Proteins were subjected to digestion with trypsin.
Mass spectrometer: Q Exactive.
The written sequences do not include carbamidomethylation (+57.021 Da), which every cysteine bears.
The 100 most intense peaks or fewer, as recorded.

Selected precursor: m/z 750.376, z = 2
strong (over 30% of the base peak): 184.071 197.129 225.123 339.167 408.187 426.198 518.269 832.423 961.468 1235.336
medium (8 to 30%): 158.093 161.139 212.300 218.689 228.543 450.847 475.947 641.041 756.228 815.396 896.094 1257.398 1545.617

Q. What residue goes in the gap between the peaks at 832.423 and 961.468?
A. Here the gap is 129.045, a match for glutamate (E) with its residue mass of 129.043.

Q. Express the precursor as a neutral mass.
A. By the relation M = (m/z − 1.00728) × 2, M is 1498.737 Da.

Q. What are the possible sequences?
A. (pyro)-QLNSLENSISQQR - near certain

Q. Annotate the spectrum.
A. 518.269 y4; 832.423 y7 +NSI; 961.468 y8 +E; 225.123 b2 +(pyro)-QL; 339.167 b3 +N; 426.198 b4 +S; 158.093 y1-NH3; 815.396 y7-NH3; 408.187 b4-H2O; 197.129 a2

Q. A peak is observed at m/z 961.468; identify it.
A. The identity of the m/z 961.468 peak is y8: the last 8 residues (ENSISQQR), charge 1+.

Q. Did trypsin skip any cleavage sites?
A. None.

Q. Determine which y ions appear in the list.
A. y4, y7 and y8.

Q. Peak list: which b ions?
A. b2, b3 and b4.